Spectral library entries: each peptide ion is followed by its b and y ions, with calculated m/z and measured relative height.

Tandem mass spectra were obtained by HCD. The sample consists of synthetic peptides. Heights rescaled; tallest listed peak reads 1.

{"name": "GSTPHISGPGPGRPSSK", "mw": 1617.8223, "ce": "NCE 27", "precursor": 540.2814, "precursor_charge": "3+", "mass_to_charge": [145.061,147.113,343.161,364.706,418.230,441.743,446.220,470.254,480.220,513.770,570.312,593.304,638.841,687.368,728.405,736.866,737.358,737.892,785.426,891.432], "i": [0.051,0.201,0.049,0.151,0.057,0.107,0.055,0.104,0.070,0.242,0.138,0.104,0.242,1.000,0.128,0.127,0.211,0.141,0.062,0.095], "annotation": ["b2","y1","b4","y7++","y4","y9++","b10++","y10++","b5","y11++","y12++","b6","y13++","y14++","y7","b16++","b8","y15++","y8","b10"]}

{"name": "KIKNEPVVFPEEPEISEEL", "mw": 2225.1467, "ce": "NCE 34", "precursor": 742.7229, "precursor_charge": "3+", "mass_to_charge": [132.102,242.186,261.145,355.713,370.281,390.187,405.248,454.782,477.219,528.316,576.842,590.303,613.367,641.364,705.885,710.420,754.411,809.488,816.399,818.933,875.475,908.556,918.991,983.512,1055.625,1171.536,1281.720,1410.763], "i": [1.000,0.047,0.205,0.056,0.063,0.039,0.141,0.106,0.029,0.113,0.031,0.028,0.172,0.145,0.440,0.042,0.069,0.150,0.060,0.437,0.106,0.358,0.042,0.054,0.527,0.032,0.054,0.104], "annotation": ["y1","b2","y2","b6++","b3","y3","b7++","b8++","y4","b9++","b10++","y5","b5","b11++","b12++","b6","b13++","b7","y7","b14++","b15++","b8","b16++","b17++","b9","y10","b11","b12"]}

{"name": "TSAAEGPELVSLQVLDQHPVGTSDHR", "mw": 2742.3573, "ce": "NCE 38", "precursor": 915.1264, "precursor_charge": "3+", "mass_to_charge": [175.119,189.087,260.124,312.178,331.161,434.717,460.204,503.247,514.237,567.276,615.284,672.306,681.331,730.866,743.321,771.374,794.895,868.427,894.953,944.487,1001.029,1005.486,1114.077,1133.545,1142.588,1248.572,1361.656,1460.724,1588.783,1701.867,1788.899], "i": [0.192,0.092,0.209,1.000,0.099,0.014,0.020,0.014,0.031,0.012,0.025,0.100,0.015,0.015,0.007,0.031,0.006,0.423,0.030,0.021,0.006,0.085,0.005,0.104,0.007,0.057,0.079,0.049,0.027,0.009,0.028], "annotation": ["y1","b2","b3","y2","b4","y8++","b5","y9++","y4","y10++","y5","y6","y12++","y13++","b8","y7","y14++","y8","y16++","y17++","y18++","y9","y20++","y10","y21++","y11","y12","y13","y14","y15","y16"]}

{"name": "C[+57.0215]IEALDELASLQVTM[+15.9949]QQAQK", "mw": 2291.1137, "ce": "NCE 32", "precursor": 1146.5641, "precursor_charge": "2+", "mass_to_charge": [274.122,275.171,346.208,403.165,474.202,474.267,587.286,602.326,702.313,749.361,831.355,850.409,944.439,949.477,1015.477,1077.536,1190.620,1277.652,1348.689,1461.773], "i": [0.651,0.117,0.315,0.704,1.000,0.146,0.335,0.163,0.298,0.288,0.396,0.544,0.139,0.424,0.112,0.494,0.305,0.624,0.562,0.113], "annotation": ["b2","y2","y3","b3","b4","y4","b5","y5","b6","y6","b7","y7","b8","y8","b9","y9","y10","y11","y12","y13"]}